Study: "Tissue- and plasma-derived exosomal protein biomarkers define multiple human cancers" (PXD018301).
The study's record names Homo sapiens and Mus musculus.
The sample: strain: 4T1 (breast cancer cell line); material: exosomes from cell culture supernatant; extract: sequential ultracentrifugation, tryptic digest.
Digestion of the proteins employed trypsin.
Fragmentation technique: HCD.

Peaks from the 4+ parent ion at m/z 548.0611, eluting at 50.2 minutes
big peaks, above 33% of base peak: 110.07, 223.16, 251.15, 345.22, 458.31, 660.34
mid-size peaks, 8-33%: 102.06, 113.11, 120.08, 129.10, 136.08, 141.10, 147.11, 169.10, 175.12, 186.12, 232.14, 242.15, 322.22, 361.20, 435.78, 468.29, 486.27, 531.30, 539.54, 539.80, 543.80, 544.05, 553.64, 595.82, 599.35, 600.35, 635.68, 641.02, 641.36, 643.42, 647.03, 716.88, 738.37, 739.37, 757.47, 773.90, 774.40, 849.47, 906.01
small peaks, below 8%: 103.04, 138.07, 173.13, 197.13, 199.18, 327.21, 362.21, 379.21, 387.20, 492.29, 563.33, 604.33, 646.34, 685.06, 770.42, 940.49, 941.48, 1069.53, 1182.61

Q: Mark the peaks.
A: {"175.12": "y1 +R", "232.14": "y2 +G", "345.22": "y3 +L", "458.31": "y4 +L", "643.42": "y5 +K(cam)", "322.22": "y5^2", "757.47": "y6 +N", "435.78": "y7^2 +L", "849.47": "y14^2", "906.01": "y15^2 +L", "647.03": "y16^3 +Q", "251.15": "b2 +HL", "379.21": "b3 +Q", "492.29": "b4 +L", "563.33": "b5 +A", "531.30": "b9^2", "595.82": "b10^2 +E", "660.34": "b11^2 +E", "716.88": "b12^2 +L", "773.90": "b13^2 +N", "361.20": "b3-H2O", "223.16": "a2", "543.80": "parent-NH3^4", "242.15": "int(LQ)", "102.06": "imm E", "110.07": "imm H", "544.05": "parent-NH3^4+i", "774.40": "b13^2+i"}

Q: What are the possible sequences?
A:
1. HLQLAIRNDEELNK(cam)LLGR	90%

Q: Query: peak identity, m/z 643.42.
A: m/z 643.42, ion y5, the last 5 residues (KLLGR), charge 1+.

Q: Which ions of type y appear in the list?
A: y1, y2, y3, y4, y5, y6, y7, y14, y15 and y16.

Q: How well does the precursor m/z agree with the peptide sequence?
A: Calculated m/z: 548.0592; error: +3.5 ppm.